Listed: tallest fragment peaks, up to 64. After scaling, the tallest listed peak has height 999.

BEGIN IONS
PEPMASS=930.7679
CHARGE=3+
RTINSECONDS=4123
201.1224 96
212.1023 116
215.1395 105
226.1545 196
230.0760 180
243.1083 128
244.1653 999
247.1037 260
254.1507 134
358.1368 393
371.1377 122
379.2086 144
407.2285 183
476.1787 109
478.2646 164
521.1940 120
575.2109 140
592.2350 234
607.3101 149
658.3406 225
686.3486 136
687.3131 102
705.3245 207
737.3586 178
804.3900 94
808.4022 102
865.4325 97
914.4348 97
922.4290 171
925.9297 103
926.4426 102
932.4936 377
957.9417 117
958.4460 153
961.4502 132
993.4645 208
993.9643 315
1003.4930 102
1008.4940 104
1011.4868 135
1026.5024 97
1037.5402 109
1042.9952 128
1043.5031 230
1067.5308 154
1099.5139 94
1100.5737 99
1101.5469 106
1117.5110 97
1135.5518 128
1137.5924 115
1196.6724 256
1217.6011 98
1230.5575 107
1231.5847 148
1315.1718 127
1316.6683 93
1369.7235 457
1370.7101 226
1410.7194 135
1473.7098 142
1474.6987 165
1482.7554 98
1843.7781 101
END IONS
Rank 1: DGGQYALVAAC[Nethylmaleimide]AAGGQGHAM[Oxidation]IVEAYPK isolated at M+1
Assignment confidence: 70%
Fragment matches:
244.1653 → y2+
358.1368 → b4+
993.9643 → y19++ 13C
592.2350 → b6+
1043.5031 → y20++ 13C
993.4645 → y19++
705.3245 → b7+
226.1545 → y2-H2O+
407.2285 → y3+
230.0760 → b3+
737.3586 → y14++
922.4290 → y17++
478.2646 → y4+
958.4460 → y18++ 13C
607.3101 → y5+
1473.7098 → y14+
575.2109 → b6-NH3+
243.1083 → internal-GGQ
1042.9952 → y20++
371.1377 → internal-AAC[Nethylmaleimide]
521.1940 → b5+
957.9417 → y18++
1037.5402 → y9+
687.3131 → b7-H2O+
808.4022 → y16++
804.3900 → b8+

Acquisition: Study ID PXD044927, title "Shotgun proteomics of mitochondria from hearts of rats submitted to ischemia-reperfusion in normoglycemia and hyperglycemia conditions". Organism of origin: Rattus norvegicus. Sample conditions: material: cardiac mitochondria; treatment: ex vivo ischemia-reperfusion; medium: hyperglycemic Krebs-Henseleit buffer. The proteins had been digested by trypsin. The data come from Q Exactive HF.